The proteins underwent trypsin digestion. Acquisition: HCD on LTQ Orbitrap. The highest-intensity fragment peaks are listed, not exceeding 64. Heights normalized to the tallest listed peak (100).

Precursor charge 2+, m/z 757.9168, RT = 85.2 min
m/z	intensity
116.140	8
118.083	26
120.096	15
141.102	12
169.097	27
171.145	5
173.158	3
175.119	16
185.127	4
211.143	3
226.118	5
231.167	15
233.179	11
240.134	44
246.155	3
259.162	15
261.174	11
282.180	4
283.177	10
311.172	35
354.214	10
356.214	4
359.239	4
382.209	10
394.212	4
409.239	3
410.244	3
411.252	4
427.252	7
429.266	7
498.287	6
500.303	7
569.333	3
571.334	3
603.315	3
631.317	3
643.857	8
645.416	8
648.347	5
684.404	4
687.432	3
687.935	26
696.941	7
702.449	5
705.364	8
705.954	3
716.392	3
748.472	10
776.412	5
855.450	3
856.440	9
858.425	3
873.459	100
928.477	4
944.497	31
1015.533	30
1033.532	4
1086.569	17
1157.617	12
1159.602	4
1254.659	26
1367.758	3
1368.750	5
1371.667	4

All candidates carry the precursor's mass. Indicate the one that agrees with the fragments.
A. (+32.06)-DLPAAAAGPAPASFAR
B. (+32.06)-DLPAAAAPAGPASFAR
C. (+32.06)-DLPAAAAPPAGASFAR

B fits best. In terms of matched b and y ions, the counts are 14 for A, 16 for B and 14 for C.

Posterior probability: 90%
Fragment ions:
175.119,y1
246.155,y2
648.347,y6
705.364,y7
776.412,y8
873.459,y9
944.497,y10
1015.533,y11
1086.569,y12
1157.617,y13
1254.659,y14
1367.758,y15
261.174,b2
429.266,b4
500.303,b5
571.334,b6
631.317,y6-NH3
855.450,y9-H2O
856.440,y9-NH3
411.252,b4-H2O
120.096,a1
233.179,a2
141.102,internal-PA-CO
169.097,internal-PA
211.143,internal-LP
226.118,internal-PAG
240.134,internal-PAA
282.180,internal-LPA
311.172,internal-PAAA
382.209,internal-PAAAA
394.212,internal-PAGPA
1368.750,y15 M+1